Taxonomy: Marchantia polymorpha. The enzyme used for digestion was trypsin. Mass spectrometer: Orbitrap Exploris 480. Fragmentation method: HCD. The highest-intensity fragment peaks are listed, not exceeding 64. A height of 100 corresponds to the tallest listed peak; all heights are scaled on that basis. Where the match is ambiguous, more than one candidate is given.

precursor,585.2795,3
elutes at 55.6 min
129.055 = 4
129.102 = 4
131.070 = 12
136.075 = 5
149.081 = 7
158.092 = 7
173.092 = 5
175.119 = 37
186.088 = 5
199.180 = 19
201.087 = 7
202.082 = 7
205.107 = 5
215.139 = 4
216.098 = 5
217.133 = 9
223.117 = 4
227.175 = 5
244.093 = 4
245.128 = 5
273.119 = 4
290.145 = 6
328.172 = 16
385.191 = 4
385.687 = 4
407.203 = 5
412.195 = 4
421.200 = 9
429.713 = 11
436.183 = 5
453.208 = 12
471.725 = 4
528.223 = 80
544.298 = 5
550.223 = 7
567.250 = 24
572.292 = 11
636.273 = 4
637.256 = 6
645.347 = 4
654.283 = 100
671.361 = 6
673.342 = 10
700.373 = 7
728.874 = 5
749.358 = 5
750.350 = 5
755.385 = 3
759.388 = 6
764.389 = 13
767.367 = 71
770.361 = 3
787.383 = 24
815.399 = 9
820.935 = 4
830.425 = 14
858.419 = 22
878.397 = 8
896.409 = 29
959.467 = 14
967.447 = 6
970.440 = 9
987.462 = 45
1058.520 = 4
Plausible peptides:
1. GNRPFTNAELSNYDR (very strong)
Modifications: none
Molecular formula: C74H112N24O26
Error: -0.7 ppm
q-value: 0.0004
Measured neutral mass: 1752.817 Da
Specificity: one end was not made by the enzyme
Order not fixed by the main ion series: G1-R3, P4-F5
Fragment annotation:
136.075,Y immonium
158.092,y1-NH3
173.092,int AE-CO
175.119,y1
186.088,int NA
201.087,int AE
202.082,int SN
216.098,int TN
217.133,int PF-CO
245.128,int PF
273.119,y2-NH3
290.145,y2
328.172,b3
385.191,b7-H2O²⁺
421.200,b8-NH3²⁺
429.713,b8²⁺
436.183,y3-NH3
453.208,y3
544.298,a5
550.223,y4-NH3
567.250,y4
572.292,b5
636.273,y5-H2O
637.256,y5-NH3
645.347,a6
654.283,y5
673.342,b6
749.358,y6-H2O
759.388,a7
767.367,y6
770.361,b7-NH3
787.383,b7
830.425,a8
858.419,b8
878.397,y7-H2O
896.409,y7
959.467,a9
967.447,y8
970.440,b9-NH3
987.462,b9